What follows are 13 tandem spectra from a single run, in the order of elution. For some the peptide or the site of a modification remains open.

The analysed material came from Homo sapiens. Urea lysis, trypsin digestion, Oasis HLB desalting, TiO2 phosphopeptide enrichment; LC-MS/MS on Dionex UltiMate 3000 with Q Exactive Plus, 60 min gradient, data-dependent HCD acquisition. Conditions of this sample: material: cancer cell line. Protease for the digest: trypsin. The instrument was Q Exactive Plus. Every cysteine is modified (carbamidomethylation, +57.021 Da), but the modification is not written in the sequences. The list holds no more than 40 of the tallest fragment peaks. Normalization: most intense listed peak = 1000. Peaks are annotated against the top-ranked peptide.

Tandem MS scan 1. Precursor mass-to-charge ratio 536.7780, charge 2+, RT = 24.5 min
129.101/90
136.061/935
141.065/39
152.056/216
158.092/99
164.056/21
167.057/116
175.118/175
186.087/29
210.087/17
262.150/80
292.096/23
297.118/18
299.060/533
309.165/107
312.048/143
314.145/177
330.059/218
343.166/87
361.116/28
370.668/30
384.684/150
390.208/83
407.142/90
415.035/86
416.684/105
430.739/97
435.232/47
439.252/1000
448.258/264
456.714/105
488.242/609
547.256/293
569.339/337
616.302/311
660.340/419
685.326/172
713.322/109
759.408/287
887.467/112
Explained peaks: 175.118 (y1), 759.408 (y6), 887.467 (y7), 186.087 (b2), 314.145 (b3), 435.232 (y7-H2O++), 297.118 (b3-NH3), 158.092 (a2)
Candidates:
1. GQQEREVAR 90%
Protein: Nuclear mitotic apparatus protein 1 (NUMA1, Q14980)

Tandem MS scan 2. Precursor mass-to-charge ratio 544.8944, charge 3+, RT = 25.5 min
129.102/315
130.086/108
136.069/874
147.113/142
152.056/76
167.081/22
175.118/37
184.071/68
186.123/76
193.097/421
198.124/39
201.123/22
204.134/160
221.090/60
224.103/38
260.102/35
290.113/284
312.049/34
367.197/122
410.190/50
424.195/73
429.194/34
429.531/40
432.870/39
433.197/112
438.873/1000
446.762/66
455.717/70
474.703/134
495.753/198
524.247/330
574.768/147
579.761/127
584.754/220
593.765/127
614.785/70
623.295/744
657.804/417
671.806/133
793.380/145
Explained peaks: 147.113 (y1), 204.134 (y2), 367.197 (y3), 455.717 (y7++), 524.247 (y8++), 574.768 (y9++), 623.295 (y10++), 221.090 (b2), 129.102 (y1-H2O), 130.086 (y1-NH3), 186.123 (y2-H2O), 614.785 (y10-NH3++), 657.804 (y11-H3PO4++), 290.113 (b3-H3PO4), 584.754 (b10-H3PO4++), 193.097 (a2)
Candidates:
1. GYS[+79.9663]PTHREEEYGK 99%
Protein: Filaggrin (FLG, P20930)

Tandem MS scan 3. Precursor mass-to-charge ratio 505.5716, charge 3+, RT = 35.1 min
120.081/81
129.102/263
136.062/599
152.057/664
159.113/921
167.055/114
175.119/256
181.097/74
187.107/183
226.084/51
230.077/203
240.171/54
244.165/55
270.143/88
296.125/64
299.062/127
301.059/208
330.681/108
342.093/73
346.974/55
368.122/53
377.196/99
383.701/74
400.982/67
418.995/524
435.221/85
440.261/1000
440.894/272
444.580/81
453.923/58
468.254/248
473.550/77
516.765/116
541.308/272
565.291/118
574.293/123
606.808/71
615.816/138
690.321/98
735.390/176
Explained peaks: 175.119 (y1), 440.261 (y4), 541.308 (y5), 735.390 (y7), 468.254 (y9++), 574.293 (y11++), 187.107 (b2), 368.122 (b3), 330.681 (y6-H2O++), 516.765 (y10-H2O++), 565.291 (y11-H2O++), 615.816 (y12-H3PO4++), 270.143 (b3-H3PO4), 159.113 (a2)
Candidates:
1. SVT[+79.9663]PDSLGHTPPAR 95%
Protein: Insulin receptor substrate 1 (IRS1, P35568)

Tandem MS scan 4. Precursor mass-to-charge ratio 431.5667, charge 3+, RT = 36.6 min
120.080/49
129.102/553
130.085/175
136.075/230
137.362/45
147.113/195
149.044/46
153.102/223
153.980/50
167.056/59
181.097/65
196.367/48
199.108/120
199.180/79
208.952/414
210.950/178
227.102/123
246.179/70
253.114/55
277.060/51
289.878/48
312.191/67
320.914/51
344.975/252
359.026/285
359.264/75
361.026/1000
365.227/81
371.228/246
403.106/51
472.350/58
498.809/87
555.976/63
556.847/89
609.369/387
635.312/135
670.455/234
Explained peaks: 147.113 (y1), 246.179 (y2), 359.264 (y3), 472.350 (y4), 670.455 (y6), 199.108 (b2), 129.102 (y1-H2O), 130.085 (y1-NH3), 498.809 (y9-H3PO4++), 181.097 (b2-H2O)
Candidates:
1. TPES[+79.9663]KPTILVK 85%
2. T[+79.9663]PESKPTILVK 10%
Protein: RRP15-like protein (RRP15, Q9Y3B9)

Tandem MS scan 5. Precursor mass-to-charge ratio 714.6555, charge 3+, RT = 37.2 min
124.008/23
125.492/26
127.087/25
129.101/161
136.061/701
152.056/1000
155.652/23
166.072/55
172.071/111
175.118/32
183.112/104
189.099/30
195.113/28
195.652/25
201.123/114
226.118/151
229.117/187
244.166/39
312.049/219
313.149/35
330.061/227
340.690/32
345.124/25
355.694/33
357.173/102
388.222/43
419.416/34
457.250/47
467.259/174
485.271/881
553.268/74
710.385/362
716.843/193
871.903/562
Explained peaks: 388.222 (y4), 485.271 (y5), 710.385 (y7), 355.694 (y7++), 229.117 (b2), 129.101 (y1-H2O), 467.259 (y5-H2O), 716.843 (y14-H3PO4++), 201.123 (a2)
Candidates:
1. LDTGPQS[+79.9663]LSGKST[+79.9663]PQPPSGK 25%
2. LDTGPQSLS[+79.9663]GKST[+79.9663]PQPPSGK 15%
3. LDTGPQS[+79.9663]LSGKS[+79.9663]TPQPPSGK 15%
4. LDTGPQSLSGKS[+79.9663]T[+79.9663]PQPPSGK 10%

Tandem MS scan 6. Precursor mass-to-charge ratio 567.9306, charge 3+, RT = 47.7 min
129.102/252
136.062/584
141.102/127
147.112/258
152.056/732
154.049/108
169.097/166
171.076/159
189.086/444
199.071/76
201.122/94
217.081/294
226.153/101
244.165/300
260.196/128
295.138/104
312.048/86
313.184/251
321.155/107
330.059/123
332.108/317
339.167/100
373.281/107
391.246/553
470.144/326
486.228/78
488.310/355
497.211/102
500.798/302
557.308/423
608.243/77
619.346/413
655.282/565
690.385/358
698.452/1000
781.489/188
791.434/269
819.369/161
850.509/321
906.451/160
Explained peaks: 147.112 (y1), 260.196 (y2), 373.281 (y3), 488.310 (y4), 619.346 (y5), 690.385 (y6), 791.434 (y7), 906.451 (y8), 608.243 (b5), 129.102 (y1-H2O)
Candidates:
1. KSS[+79.9663]PQSTDTAMDLLK 60%
2. KS[+79.9663]SPQSTDTAMDLLK 30%
Protein: HMG domain-containing protein 4 (HMGXB4, Q9UGU5)

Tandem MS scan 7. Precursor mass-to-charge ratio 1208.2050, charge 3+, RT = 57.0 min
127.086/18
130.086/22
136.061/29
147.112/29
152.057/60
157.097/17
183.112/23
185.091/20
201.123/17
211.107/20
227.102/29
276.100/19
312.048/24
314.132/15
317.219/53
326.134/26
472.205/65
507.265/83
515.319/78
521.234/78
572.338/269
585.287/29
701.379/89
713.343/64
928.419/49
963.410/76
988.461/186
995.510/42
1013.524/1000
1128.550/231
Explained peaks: 147.112 (y1), 317.219 (y3), 515.319 (y5), 572.338 (y6), 701.379 (y7), 1013.524 (y10), 507.265 (y10++), 1128.550 (y11), 928.419 (b9), 130.086 (y1-NH3), 995.510 (y10-H2O), 211.107 (b2-H2O), 326.134 (b3-H2O), 201.123 (a2), 157.097 (internal-PS-CO), 185.091 (internal-PS), 227.102 (internal-PE), 276.100 (internal-QM[+15.9949]), 314.132 (internal-PES), 472.205 (internal-PSTGE), 585.287 (internal-PSTGEL)
Candidates:
1. EVDPSTGELQSLQM[+15.9949]PESEGPS[+79.9663]SLDPSQEGPTGLK 15%
2. EVDPSTGELQSLQM[+15.9949]PESEGPSS[+79.9663]LDPSQEGPTGLK 15%
3. EVDPSTGELQSLQM[+15.9949]PES[+79.9663]EGPSSLDPSQEGPTGLK 10%
4. EVDPSTGELQS[+79.9663]LQM[+15.9949]PESEGPSSLDPSQEGPTGLK 10%

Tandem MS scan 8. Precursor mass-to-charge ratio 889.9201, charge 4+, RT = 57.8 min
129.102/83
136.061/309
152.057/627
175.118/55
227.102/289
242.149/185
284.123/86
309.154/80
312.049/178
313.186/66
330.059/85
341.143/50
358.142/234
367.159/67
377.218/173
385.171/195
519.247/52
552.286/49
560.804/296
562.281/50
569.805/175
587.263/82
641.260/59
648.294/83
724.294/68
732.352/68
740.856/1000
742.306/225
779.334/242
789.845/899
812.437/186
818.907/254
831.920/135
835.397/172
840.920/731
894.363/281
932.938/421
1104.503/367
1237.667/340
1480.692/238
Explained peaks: 175.118 (y1), 519.247 (y4), 648.294 (y5), 779.334 (y6), 894.363 (y7), 1104.503 (y9), 789.845 (y13++), 242.149 (b2), 313.186 (b3), 812.437 (b7), 569.805 (b10++), 1237.667 (b11), 587.263 (y10-H3PO4++), 1480.692 (y13-H3PO4), 740.856 (y13-H3PO4++), 932.938 (y17-H3PO4++), 560.804 (b10-H2O++), 227.102 (internal-EP), 284.123 (internal-PGE), 358.142 (internal-PEM), 385.171 (internal-PGET), 641.260 (internal-PEMPGE)
Candidates:
1. LQALKEEPQTVPEMPGETPPLS[+79.9663]PIDMESQER 90%
Protein: Transcription factor Jun (JUN, P05412)

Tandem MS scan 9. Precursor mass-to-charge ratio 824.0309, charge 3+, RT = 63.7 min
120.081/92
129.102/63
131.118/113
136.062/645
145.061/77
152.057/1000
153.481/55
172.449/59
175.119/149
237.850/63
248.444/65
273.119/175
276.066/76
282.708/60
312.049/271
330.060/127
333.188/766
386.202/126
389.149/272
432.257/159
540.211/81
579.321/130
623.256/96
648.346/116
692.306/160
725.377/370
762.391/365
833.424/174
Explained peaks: 175.119 (y1), 333.188 (y3), 432.257 (y4), 579.321 (y5), 389.149 (b3), 692.306 (b6), 648.346 (y6-H3PO4), 762.391 (y7-H3PO4), 833.424 (y8-H3PO4), 145.061 (internal-SG), 273.119 (internal-SGQ), 276.066 (internal-CD), 386.202 (internal-SGQL), 120.081 (Imm-F)
Candidates:
1. LCDFGVSGQLIDSM[+15.9949]ANS[+79.9663]FVGTR 90%

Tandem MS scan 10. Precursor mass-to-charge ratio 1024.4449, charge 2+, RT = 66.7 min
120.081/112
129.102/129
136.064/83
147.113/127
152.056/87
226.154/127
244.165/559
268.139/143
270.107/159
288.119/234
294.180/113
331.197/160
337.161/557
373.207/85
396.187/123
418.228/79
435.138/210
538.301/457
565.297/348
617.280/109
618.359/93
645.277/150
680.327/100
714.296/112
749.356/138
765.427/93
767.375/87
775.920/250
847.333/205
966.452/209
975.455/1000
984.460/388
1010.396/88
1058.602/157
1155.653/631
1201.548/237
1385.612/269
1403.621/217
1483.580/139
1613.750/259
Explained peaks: 147.113 (y1), 244.165 (y2), 331.197 (y3), 418.228 (y4), 565.297 (y5), 680.327 (y6), 1201.548 (y10), 1403.621 (y12), 1613.750 (y14), 268.139 (b2), 435.138 (b3), 645.277 (b5), 847.333 (b7), 1010.396 (b8), 1483.580 (b12), 129.102 (y1-H2O), 226.154 (y2-H2O), 337.161 (b3-H3PO4), 714.296 (b6-H2O), 749.356 (b7-H3PO4), 1385.612 (b12-H3PO4), 617.280 (a5), 975.455 (prec-H3PO4++), 120.081 (Imm-F)
Candidates:
1. [-17.0265]-QRS[+79.9663]PLSDYMNLDFSSPK 99%
Protein: Insulin receptor substrate 2 (IRS2, Q9Y4H2)

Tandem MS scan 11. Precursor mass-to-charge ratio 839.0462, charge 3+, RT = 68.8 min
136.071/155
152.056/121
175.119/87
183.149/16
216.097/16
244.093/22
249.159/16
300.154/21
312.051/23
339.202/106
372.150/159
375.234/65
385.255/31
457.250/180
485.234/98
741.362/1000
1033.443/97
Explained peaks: 175.119 (y1), 375.234 (y3), 244.093 (b2), 372.150 (b3), 485.234 (b4), 1033.443 (y9-H3PO4), 216.097 (a2), 300.154 (internal-LAD), 339.202 (internal-QLP)
Candidates:
1. NEQLPLQYLADVDTS[+79.9663]DEESIR 50%
2. NEQLPLQYLADVDT[+79.9663]SDEESIR 35%
Protein: Melanophilin (MLPH, Q9BV36)

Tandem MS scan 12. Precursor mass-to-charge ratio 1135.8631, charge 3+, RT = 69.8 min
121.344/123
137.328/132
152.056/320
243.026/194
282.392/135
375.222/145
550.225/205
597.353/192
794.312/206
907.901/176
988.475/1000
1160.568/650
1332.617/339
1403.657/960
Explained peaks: 550.225 (y4), 988.475 (y8), 1160.568 (y10), 1332.617 (y12), 1403.657 (y13), 375.222 (b7++)
Candidates:
1. LTPRPSPS[+79.9663]PMIESTPMSIAGDATPLLDEMDR 20%
2. LTPRPS[+79.9663]PSPMIESTPMSIAGDATPLLDEMDR 15%
3. LTPRPSPSPMIEST[+79.9663]PMSIAGDATPLLDEMDR 10%
4. LT[+79.9663]PRPSPSPMIESTPMSIAGDATPLLDEMDR 10%

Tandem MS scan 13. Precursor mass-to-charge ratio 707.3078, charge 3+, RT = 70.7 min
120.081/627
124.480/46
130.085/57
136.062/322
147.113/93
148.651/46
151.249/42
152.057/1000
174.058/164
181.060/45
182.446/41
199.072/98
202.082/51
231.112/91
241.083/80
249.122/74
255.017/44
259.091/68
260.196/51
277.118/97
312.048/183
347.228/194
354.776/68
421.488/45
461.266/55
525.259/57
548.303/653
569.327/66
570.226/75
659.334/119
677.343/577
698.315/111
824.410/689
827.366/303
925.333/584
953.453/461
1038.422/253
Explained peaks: 147.113 (y1), 260.196 (y2), 347.228 (y3), 461.266 (y4), 548.303 (y5), 677.343 (y6), 824.410 (y7), 953.453 (y8), 174.058 (b1), 925.333 (b7), 1038.422 (b8), 130.085 (y1-NH3), 659.334 (y6-H2O), 570.226 (b5-H3PO4), 698.315 (b6-H3PO4), 202.082 (internal-SN), 241.083 (internal-EE-H2O), 249.122 (internal-EF-CO), 259.091 (internal-EE), 277.118 (internal-EF), 569.327 (internal-PTKEI), 120.081 (Imm-F)
Candidates:
1. [+42.0106]-MES[+79.9663]PTKEIEEFESNSLK 75%
2. [+42.0106]-MESPT[+79.9663]KEIEEFESNSLK 25%
Protein: Dual specificity calcium/calmodulin-dependent 3',5'-cyclic nucleotide phosphodiesterase 1C (PDE1C, Q14123)